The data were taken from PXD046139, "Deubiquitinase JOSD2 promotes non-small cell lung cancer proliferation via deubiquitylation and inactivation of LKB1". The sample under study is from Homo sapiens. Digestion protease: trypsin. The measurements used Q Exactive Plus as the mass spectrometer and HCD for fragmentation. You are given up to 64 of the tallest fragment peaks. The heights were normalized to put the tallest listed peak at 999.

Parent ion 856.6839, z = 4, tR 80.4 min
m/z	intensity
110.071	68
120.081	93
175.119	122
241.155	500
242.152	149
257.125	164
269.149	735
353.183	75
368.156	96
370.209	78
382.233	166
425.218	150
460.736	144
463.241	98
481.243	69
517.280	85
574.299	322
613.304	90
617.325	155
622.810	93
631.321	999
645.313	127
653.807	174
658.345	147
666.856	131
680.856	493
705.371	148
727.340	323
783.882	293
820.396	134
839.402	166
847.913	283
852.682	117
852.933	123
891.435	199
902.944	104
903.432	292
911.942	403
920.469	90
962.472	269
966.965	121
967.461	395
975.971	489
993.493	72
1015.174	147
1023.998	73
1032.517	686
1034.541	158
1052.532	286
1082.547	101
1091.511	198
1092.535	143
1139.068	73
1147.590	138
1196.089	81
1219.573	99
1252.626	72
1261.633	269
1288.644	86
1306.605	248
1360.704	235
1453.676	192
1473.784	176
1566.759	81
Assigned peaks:
175.119 y1 +R
463.241 y3 +C(cam)K
705.371 y5 +EI
820.396 y6 +D
891.435 y7 +A
962.472 y8 +A
1091.511 y9 +E
1219.573 y10 +Q
1306.605 y11 +S
653.807 y11++
1453.676 y12 +F
727.340 y12++
1566.759 y13 +L
783.882 y13++
847.913 y14++ +Q
911.942 y15++ +Q
975.971 y16++ +Q
1032.517 y17++ +L
1139.068 y19++ +NV
1196.089 y20++ +N
1252.626 y21++ +L
1052.532 y27+++
269.149 b2 +(+26)-LE
382.233 b3 +L
613.304 b5 +C(cam)A
425.218 b7++ +VH
920.469 b8 +A
460.736 b8++
517.280 b9++ +L
1147.590 b10 +N
574.299 b10++
1261.633 b11 +N
631.321 b11++
1360.704 b12 +V
680.856 b12++
1473.784 b13 +L
839.402 y14-NH3++
902.944 y15-H2O++
903.432 y15-NH3++
966.965 y16-H2O++
967.461 y16-NH3++
1023.998 y17-NH3++
622.810 b11-NH3++
241.155 a2
242.152 internal LQ
257.125 internal QQ
370.209 internal LQQ
110.071 H immonium
120.081 F immonium
Ranked matches:
* (+26)-LELC(cam)AVHALNNVLQQQLFSQEAADEIC(cam)KR (tentative, 40%)
Measured neutral mass: 3422.706 Da